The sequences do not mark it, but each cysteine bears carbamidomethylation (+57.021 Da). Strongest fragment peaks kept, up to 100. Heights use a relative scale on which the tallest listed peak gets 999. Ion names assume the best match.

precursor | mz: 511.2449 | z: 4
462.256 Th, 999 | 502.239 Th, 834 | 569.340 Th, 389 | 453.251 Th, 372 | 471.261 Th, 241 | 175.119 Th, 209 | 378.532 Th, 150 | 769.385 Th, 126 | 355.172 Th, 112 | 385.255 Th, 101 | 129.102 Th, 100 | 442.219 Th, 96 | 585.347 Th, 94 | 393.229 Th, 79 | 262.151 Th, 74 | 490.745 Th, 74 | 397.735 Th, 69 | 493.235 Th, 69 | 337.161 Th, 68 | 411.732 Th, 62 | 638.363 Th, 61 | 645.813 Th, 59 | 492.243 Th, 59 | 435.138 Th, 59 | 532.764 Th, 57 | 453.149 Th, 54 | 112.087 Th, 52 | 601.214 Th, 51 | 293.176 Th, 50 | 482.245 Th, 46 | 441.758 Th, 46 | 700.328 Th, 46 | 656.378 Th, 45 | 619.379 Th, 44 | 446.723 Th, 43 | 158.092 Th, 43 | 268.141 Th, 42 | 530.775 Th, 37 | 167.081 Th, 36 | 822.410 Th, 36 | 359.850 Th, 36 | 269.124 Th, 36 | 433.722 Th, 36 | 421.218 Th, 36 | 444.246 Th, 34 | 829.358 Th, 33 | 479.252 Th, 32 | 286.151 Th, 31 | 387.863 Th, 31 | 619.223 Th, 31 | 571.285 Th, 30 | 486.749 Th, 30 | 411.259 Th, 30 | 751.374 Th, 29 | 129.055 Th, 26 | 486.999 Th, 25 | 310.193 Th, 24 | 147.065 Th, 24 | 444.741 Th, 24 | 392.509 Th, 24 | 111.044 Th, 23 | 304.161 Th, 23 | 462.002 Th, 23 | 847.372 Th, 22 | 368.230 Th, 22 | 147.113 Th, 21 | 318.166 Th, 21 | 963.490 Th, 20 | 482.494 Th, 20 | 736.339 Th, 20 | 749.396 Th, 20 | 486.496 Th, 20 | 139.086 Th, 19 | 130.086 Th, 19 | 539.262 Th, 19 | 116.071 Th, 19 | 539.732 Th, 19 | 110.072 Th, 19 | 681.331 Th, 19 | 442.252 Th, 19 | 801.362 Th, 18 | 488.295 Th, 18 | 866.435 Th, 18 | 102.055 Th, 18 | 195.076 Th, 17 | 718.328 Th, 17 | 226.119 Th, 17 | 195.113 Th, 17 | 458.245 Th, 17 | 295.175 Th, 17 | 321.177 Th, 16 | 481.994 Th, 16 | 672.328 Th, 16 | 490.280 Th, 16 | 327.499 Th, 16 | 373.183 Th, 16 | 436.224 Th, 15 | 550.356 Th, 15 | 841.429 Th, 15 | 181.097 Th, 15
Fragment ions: none made
Proposed sequence: unknown

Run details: Origin (species): Homo sapiens. The sample: material: cultured cells (cell line). Acquired on Q Exactive HF.